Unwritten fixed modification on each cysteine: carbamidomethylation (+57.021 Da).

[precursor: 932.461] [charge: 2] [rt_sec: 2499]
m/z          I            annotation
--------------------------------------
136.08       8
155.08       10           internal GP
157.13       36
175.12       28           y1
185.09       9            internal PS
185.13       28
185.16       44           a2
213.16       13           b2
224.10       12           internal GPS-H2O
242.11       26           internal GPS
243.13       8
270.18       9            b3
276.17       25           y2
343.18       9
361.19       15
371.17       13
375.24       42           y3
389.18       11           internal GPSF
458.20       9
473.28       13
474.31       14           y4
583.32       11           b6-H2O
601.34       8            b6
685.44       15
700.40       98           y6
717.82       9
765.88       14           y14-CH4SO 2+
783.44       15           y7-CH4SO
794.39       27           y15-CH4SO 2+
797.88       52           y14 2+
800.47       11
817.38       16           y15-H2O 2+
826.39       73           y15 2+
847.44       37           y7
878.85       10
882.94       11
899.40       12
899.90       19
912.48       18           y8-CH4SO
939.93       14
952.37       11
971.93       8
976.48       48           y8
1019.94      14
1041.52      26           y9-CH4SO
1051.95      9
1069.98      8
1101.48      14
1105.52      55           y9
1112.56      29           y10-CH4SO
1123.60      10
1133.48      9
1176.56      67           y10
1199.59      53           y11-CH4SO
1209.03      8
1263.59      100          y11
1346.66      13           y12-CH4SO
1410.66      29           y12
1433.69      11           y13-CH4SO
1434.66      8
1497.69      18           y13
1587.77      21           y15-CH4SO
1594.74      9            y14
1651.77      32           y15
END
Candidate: VIGPSFSAEEM[+15.9949]PEVVTR
Estimated confidence: 99%
Could also be: n/a
Molecular formula: C81H130N20O28S | Calculated mass: 1862.9084 Da | Matched intensity: 77% | Bond coverage: 14 of 16 | Source protein: Nitrite/sulfite reductase (cysI1, Q0K7E6) | Order taken from the database: V1-I2, P12-E13

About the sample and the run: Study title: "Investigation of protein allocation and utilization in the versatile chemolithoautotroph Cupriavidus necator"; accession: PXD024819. Sample organism: Cupriavidus necator H16. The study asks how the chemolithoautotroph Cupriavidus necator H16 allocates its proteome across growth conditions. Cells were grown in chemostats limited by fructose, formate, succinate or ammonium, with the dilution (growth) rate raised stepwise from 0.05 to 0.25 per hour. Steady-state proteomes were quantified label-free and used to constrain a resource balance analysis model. Digestion was done with trypsin. Measured on Q Exactive HF (HCD).